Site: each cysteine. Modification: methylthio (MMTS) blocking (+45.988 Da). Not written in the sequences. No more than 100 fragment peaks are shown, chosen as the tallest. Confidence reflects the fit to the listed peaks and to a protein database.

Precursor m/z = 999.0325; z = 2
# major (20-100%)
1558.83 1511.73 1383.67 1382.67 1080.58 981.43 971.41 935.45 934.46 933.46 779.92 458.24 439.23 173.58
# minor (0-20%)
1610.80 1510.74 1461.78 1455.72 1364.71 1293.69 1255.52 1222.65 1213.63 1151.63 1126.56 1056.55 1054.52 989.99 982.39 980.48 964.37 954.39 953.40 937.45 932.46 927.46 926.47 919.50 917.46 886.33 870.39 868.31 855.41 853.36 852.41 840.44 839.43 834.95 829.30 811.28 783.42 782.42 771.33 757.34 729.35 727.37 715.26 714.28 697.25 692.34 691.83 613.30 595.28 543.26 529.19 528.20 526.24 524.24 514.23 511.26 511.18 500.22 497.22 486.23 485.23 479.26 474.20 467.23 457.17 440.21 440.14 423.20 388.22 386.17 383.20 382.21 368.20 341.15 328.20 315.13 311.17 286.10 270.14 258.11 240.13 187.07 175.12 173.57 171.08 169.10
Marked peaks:
ion	m/z
b2	169.10
y1	175.12
b3	240.13
b4	311.17
b5	439.23
y18++	779.92
y19-H2O++	834.95
y12	1080.58
y13	1151.63
y14	1222.65
y15	1293.69
y16	1364.71
y17	1461.78
y18	1558.83
Best candidate: APAAQPPAAAAPSAVGSPAAAPR (99%)
Modifications: none; Precursor error: +0.7 ppm; Order not fixed by the main ion series: A1-P2, P12-P22

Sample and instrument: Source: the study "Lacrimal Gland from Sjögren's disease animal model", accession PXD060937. The sample material stems from Mus musculus. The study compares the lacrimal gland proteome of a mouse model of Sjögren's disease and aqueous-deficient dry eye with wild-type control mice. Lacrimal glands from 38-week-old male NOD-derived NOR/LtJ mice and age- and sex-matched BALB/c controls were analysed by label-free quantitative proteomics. Recorded for this sample: material: lacrimal gland; strain: NOR/LtJ (NOD-derived); health: Sjögren's disease model (dry eye); time: 38 weeks of age; extract: urea lysate, S-Trap tryptic digest. The protein sample was treated with trypsin for digestion. Instrument: Orbitrap Fusion ETD; fragmentation: HCD.